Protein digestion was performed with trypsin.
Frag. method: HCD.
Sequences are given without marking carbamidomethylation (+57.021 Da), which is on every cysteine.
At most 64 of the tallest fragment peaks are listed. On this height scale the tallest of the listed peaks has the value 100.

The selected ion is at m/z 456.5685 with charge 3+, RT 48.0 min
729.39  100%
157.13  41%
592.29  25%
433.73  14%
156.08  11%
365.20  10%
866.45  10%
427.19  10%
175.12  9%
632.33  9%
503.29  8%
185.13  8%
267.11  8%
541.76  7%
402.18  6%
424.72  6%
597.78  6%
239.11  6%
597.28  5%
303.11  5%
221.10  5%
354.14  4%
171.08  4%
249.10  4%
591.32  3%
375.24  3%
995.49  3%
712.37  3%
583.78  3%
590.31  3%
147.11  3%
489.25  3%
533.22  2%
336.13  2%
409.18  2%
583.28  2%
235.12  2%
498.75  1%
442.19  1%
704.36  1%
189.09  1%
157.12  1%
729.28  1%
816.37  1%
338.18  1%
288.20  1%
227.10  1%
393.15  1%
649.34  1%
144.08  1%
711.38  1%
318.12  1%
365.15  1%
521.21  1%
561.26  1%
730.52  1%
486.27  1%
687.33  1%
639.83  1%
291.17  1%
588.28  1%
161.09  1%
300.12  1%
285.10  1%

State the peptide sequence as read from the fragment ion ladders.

Converting the precursor at m/z 456.5685 (3+) to neutral mass gives 1366.684 Da.

Here is the y series, read from the C-terminus and starting from water plus a proton (19.018):
y1 175.12: +156.10 = R
y2 288.20: +113.08 = L/I
y3 375.24: +87.04 = S
y4 503.29: +128.05 = Q
y5 632.33: +129.04 = E
y6 729.39: +97.06 = P
y7 866.45: +137.06 = H
y8 995.49: +129.04 = E
MH+ exceeds the last y ion by 372.20, corresponding to unidentified residues

From these steps alone: <372.20>EHPEQSLR. L stands for leucine or isoleucine, which have the same mass.

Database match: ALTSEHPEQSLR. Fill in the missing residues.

- ALTS: calculated 372.201, observed 372.20
Peptide mass: 1366.684 Da (calculated).

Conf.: 99%
Ion assignments: a2 at 157.13, int. TS-CO at 161.09, int. TS-H2O at 171.08, y1 at 175.12, b2 at 185.13, int. TS at 189.09, int. PE at 227.10, int. HP at 235.12, int. EH-CO at 239.11, int. EH-H2O at 249.10, int. EH at 267.11, y2 at 288.20, int. SEH-H2O at 336.13, int. SEH at 354.14, y6²⁺ at 365.20, y3 at 375.24, y7-H2O²⁺ at 424.72, y7²⁺ at 433.73, int. PEQS at 442.19, y4-NH3 at 486.27, y8-H2O²⁺ at 489.25, y4 at 503.29, y9²⁺ at 541.76, y10-H2O²⁺ at 583.28, y10-NH3²⁺ at 583.78, b11-H2O²⁺ at 588.28, y10²⁺ at 592.29, y5 at 632.33, y11-H2O²⁺ at 639.83, y6-H2O at 711.38, y6-NH3 at 712.37, y6 at 729.39, y7 at 866.45, y8 at 995.49